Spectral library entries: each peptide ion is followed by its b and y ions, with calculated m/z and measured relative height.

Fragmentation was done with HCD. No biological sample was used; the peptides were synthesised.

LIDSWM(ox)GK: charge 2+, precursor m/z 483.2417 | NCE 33
m/z: 147.113 | I: 3 <y1>; m/z: 204.134 | I: 12 <y2>;
m/z: 227.175 | I: 16 <b2>; m/z: 342.202 | I: 3 <b3>;
m/z: 351.170 | I: 31 <y3>; m/z: 537.249 | I: 13 <y4>;
m/z: 624.281 | I: 24 <y5>; m/z: 739.308 | I: 100 <y6>;
m/z: 852.392 | I: 18 <y7>

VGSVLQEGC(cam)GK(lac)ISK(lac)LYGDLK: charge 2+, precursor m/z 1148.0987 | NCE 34
m/z: 147.113 | I: 23 <y1>; m/z: 157.097 | I: 22 <b2>;
m/z: 244.129 | I: 72 <b3>; m/z: 260.197 | I: 62 <y2>;
m/z: 343.198 | I: 16 <b4>; m/z: 375.224 | I: 12 <y3>;
m/z: 432.245 | I: 71 <y4>; m/z: 456.282 | I: 15 <b5>;
m/z: 584.340 | I: 7 <b6>; m/z: 595.309 | I: 92 <y5>;
m/z: 708.393 | I: 66 <y6>; m/z: 713.383 | I: 9 <b7>;
m/z: 908.509 | I: 33 <y7>; m/z: 995.541 | I: 100 <y8>;
m/z: 1108.625 | I: 40 <y9>; m/z: 1308.741 | I: 6 <y10>;
m/z: 1365.762 | I: 31 <y11>; m/z: 1582.815 | I: 7 <y13>

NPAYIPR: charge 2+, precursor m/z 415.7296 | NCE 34
m/z: 175.119 | I: 68 <y1>; m/z: 212.103 | I: 17 <b2>;
m/z: 272.172 | I: 100 <y2>; m/z: 283.140 | I: 7 <b3>;
m/z: 358.708 | I: 9 <y6^2>; m/z: 385.256 | I: 28 <y3>;
m/z: 548.319 | I: 94 <y4>; m/z: 619.356 | I: 75 <y5>;
m/z: 716.409 | I: 8 <y6>

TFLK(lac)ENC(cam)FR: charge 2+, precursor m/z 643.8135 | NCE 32
m/z: 175.119 | I: 55 <y1>; m/z: 249.123 | I: 100 <b2>;
m/z: 322.187 | I: 10 <y2>; m/z: 362.207 | I: 9 <b3>;
m/z: 482.218 | I: 2 <y3>; m/z: 483.223 | I: 3 <b7^2>;
m/z: 519.755 | I: 1 <y7^2>; m/z: 596.261 | I: 1 <y4>;
m/z: 691.366 | I: 1 <b5>; m/z: 805.409 | I: 1 <b6>;
m/z: 965.440 | I: 3 <b7>

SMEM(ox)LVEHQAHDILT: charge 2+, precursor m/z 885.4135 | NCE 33
m/z: 120.066 | I: 1 <y1>; m/z: 219.080 | I: 17 <b2>;
m/z: 233.150 | I: 4 <y2>; m/z: 348.122 | I: 19 <b3>;
m/z: 495.158 | I: 16 <b4>; m/z: 581.796 | I: 2 <y10^2>;
m/z: 586.757 | I: 1 <b10^2>; m/z: 598.320 | I: 6 <y5>;
m/z: 608.242 | I: 10 <b5>; m/z: 655.287 | I: 8 <b11^2>;
m/z: 669.357 | I: 3 <y6>; m/z: 707.310 | I: 4 <b6>;
m/z: 712.800 | I: 100 <b12^2>; m/z: 769.342 | I: 15 <b13^2>;
m/z: 797.415 | I: 2 <y7>; m/z: 825.884 | I: 3 <b14^2>;
m/z: 836.353 | I: 2 <b7>; m/z: 934.474 | I: 8 <y8>;
m/z: 973.412 | I: 4 <b8>; m/z: 1063.517 | I: 7 <y9>;
m/z: 1101.470 | I: 5 <b9>; m/z: 1162.585 | I: 7 <y10>;
m/z: 1172.507 | I: 15 <b10>; m/z: 1275.669 | I: 4 <y11>;
m/z: 1309.566 | I: 1 <b11>; m/z: 1422.705 | I: 1 <y12>;
m/z: 1424.593 | I: 2 <b12>; m/z: 1537.677 | I: 1 <b13>

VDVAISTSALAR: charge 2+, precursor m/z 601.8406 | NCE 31
m/z: 175.119 | I: 21 <y1>; m/z: 215.103 | I: 29 <b2>;
m/z: 246.156 | I: 6 <y2>; m/z: 314.171 | I: 38 <b3>;
m/z: 353.198 | I: 1 <y7^2>; m/z: 359.240 | I: 2 <y3>;
m/z: 385.208 | I: 36 <b4>; m/z: 409.740 | I: 2 <y8^2>;
m/z: 430.277 | I: 8 <y4>; m/z: 517.309 | I: 17 <y5>;
m/z: 618.357 | I: 21 <y6>; m/z: 705.389 | I: 100 <y7>;
m/z: 773.404 | I: 1 <b8>; m/z: 818.473 | I: 49 <y8>;
m/z: 889.510 | I: 42 <y9>; m/z: 988.579 | I: 5 <y10>;
m/z: 1103.605 | I: 4 <y11>

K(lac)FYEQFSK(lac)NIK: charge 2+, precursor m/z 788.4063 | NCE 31
m/z: 147.113 | I: 39 <y1>; m/z: 260.197 | I: 14 <y2>;
m/z: 331.198 | I: 1 <y5^2>; m/z: 348.192 | I: 99 <b2>;
m/z: 374.240 | I: 29 <y3>; m/z: 404.732 | I: 1 <y6^2>;
m/z: 468.761 | I: 1 <y7^2>; m/z: 511.255 | I: 81 <b3>;
m/z: 574.356 | I: 24 <y4>; m/z: 601.790 | I: 1 <b8^2>;
m/z: 614.814 | I: 1 <y9^2>; m/z: 640.298 | I: 16 <b4>;
m/z: 658.812 | I: 1 <b9^2>; m/z: 661.388 | I: 53 <y5>;
m/z: 688.348 | I: 1 <y10^2>; m/z: 768.356 | I: 9 <b5>;
m/z: 808.456 | I: 54 <y6>; m/z: 915.425 | I: 4 <b6>;
m/z: 936.515 | I: 46 <y7>; m/z: 1002.457 | I: 2 <b7>;
m/z: 1065.557 | I: 62 <y8>; m/z: 1202.573 | I: 1 <b8>;
m/z: 1228.621 | I: 100 <y9>; m/z: 1316.616 | I: 3 <b9>;
m/z: 1375.689 | I: 21 <y10>; m/z: 1429.700 | I: 2 <b10>

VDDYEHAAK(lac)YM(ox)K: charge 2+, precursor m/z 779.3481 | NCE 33
m/z: 147.113 | I: 59 <y1>; m/z: 215.103 | I: 28 <b2>;
m/z: 294.148 | I: 54 <y2>; m/z: 330.130 | I: 100 <b3>;
m/z: 457.212 | I: 45 <y3>; m/z: 468.734 | I: 36 <y7^2>;
m/z: 493.193 | I: 11 <b4>; m/z: 551.246 | I: 13 <b9^2>;
m/z: 614.787 | I: 12 <y9^2>; m/z: 622.235 | I: 11 <b5>;
m/z: 657.328 | I: 16 <y4>; m/z: 672.300 | I: 24 <y10^2>;
m/z: 728.365 | I: 30 <y5>; m/z: 729.814 | I: 28 <y11^2>;
m/z: 759.294 | I: 50 <b6>; m/z: 799.402 | I: 55 <y6>;
m/z: 830.332 | I: 57 <b7>; m/z: 901.369 | I: 62 <b8>;
m/z: 936.461 | I: 64 <y7>; m/z: 1065.503 | I: 21 <y8>;
m/z: 1101.485 | I: 95 <b9>; m/z: 1264.548 | I: 38 <b10>

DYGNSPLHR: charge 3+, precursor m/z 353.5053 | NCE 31
m/z: 156.593 | I: 5 <y2^2>; m/z: 175.119 | I: 61 <y1>;
m/z: 261.661 | I: 65 <y4^2>; m/z: 279.098 | I: 9 <b2>;
m/z: 305.177 | I: 41 <y5^2>; m/z: 312.178 | I: 51 <y2>;
m/z: 362.198 | I: 16 <y6^2>; m/z: 390.709 | I: 45 <y7^2>;
m/z: 425.262 | I: 30 <y3>; m/z: 472.241 | I: 33 <y8^2>;
m/z: 522.315 | I: 100 <y4>; m/z: 537.194 | I: 3 <b5>;
m/z: 609.347 | I: 36 <y5>; m/z: 634.247 | I: 3 <b6>;
m/z: 723.390 | I: 4 <y6>; m/z: 780.411 | I: 9 <y7>

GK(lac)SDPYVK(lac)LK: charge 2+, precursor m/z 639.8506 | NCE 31
m/z: 147.113 | I: 16 <y1>; m/z: 258.145 | I: 93 <b2>;
m/z: 260.197 | I: 9 <y2>; m/z: 279.132 | I: 1 <b5^2>;
m/z: 345.177 | I: 26 <b3>; m/z: 360.664 | I: 1 <b6^2>;
m/z: 410.198 | I: 1 <b7^2>; m/z: 410.252 | I: 8 <y6^2>;
m/z: 460.204 | I: 5 <b4>; m/z: 460.313 | I: 39 <y3>;
m/z: 510.256 | I: 1 <b8^2>; m/z: 559.381 | I: 12 <y4>;
m/z: 611.340 | I: 1 <y9^2>; m/z: 720.320 | I: 2 <b6>;
m/z: 722.445 | I: 7 <y5>; m/z: 819.388 | I: 3 <b7>;
m/z: 819.497 | I: 100 <y6>; m/z: 934.524 | I: 15 <y7>;
m/z: 1019.504 | I: 1 <b8>; m/z: 1021.556 | I: 65 <y8>;
m/z: 1132.589 | I: 1 <b9>